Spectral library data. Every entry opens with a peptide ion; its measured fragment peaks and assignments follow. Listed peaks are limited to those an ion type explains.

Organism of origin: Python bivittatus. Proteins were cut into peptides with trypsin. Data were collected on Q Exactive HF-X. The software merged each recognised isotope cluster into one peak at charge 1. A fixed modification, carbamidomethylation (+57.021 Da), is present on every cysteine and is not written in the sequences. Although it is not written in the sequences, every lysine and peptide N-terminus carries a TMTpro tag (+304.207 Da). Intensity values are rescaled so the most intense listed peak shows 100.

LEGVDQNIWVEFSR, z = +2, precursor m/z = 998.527
1178.596 , 100 [y9]
305.215 , 75 [cleaved tag]
418.299 , 63 [b1]
120.081 , 57 [immonium F]
1060.560 , 39 [b7]
175.119 , 37 [y1]
1173.640 , 36 [b8]
818.459 , 35 [b5]
547.342 , 28 [b2]
390.304 , 27 [a1]
409.220 , 24 [y3]
823.407 , 22 [y6]
Match confidence: 99%